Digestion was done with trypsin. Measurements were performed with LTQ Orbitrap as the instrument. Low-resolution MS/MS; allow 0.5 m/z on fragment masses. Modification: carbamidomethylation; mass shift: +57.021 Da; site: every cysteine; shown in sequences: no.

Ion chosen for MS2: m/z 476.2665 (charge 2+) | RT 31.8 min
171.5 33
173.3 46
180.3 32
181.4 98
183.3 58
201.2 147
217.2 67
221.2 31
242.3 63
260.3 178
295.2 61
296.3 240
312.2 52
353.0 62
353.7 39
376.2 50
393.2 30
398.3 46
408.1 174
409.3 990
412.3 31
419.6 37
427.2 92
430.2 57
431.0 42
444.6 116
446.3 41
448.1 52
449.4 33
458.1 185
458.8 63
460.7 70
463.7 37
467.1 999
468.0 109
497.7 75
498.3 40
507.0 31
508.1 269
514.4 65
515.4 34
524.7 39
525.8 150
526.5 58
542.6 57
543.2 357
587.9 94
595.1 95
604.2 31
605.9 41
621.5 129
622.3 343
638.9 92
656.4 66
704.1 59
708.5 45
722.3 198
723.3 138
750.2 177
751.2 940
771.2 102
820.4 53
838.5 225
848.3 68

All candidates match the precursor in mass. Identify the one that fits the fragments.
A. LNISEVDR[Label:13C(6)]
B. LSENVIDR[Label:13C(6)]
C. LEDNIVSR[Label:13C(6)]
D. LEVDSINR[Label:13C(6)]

It is B, LSENVIDR[Label:13C(6)]. b and y ions matched to peaks: 7 for A, 14 for B, 4 for C and 6 for D.

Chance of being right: 0.99
Assignments: 181.4 is y1; 296.3 is y2; 409.3 is y3; 508.1 is y4; 622.3 is y5; 751.2 is y6; 838.5 is y7; 201.2 is b2; 543.2 is b5; 656.4 is b6; 771.2 is b7; 820.4 is y7-H2O; 312.2 is b3-H2O; 427.2 is b4-NH3; 467.1 is p-H2O++